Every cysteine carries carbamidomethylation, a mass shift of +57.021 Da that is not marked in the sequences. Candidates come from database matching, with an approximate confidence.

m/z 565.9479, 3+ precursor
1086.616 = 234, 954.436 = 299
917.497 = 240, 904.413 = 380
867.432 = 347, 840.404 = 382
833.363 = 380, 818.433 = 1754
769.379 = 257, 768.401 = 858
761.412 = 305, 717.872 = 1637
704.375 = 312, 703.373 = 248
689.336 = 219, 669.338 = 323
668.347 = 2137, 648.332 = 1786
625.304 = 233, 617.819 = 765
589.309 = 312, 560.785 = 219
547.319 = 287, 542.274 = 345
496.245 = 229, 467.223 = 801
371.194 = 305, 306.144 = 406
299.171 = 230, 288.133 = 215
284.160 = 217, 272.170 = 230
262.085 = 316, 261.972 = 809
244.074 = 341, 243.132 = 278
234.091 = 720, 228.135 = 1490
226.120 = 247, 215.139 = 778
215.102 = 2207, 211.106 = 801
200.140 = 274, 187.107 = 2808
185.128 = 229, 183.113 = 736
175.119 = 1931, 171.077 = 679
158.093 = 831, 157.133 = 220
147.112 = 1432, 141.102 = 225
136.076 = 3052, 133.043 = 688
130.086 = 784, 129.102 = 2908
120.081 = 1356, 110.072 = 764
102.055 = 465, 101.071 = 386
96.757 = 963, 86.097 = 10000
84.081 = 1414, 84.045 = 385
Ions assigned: y1 = 175.119, y7 = 867.432, y10++ = 589.309, y11++ = 617.819, y12++ = 668.347, y13++ = 717.872, y14++ = 768.401, b2 = 262.085, y1-NH3 = 158.093, b2-H2O = 244.074, a1 = 133.043, a2 = 234.091, Y immonium = 136.076
Proposed sequence: CTVTGGPRPVMTYTR (near certain, 99%)
Modified residues: only the fixed ones
Elemental formula: C71H118N22O22S2
Theoretical neutral mass: 1694.8232 Da
Precursor mass error: -0.8 ppm
Share of listed intensity explained: 24%
Bond coverage: 7 of 14
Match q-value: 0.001
Protein: Uncharacterized protein (TRIADDRAFT_4136, B3SCK9)
Position in protein: 98-112
Order not fixed by the main ion series: G6-R8, P9-T14
Apparently also in the isolation window: DVVGIAQTGSGK/2 at m/z 566.30, with y1 = 147.112, b2 = 215.102, b4 = 371.194, y7 = 648.332, y8 = 761.412, y9 = 818.433, y10 = 917.497

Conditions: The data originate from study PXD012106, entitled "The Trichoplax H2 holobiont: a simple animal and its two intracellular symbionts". Species sampled: Trichoplax sp. H2. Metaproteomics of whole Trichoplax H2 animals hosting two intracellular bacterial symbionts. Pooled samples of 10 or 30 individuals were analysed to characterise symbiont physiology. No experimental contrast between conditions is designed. enzyme=trypsin. Instrument: Q Exactive, HCD.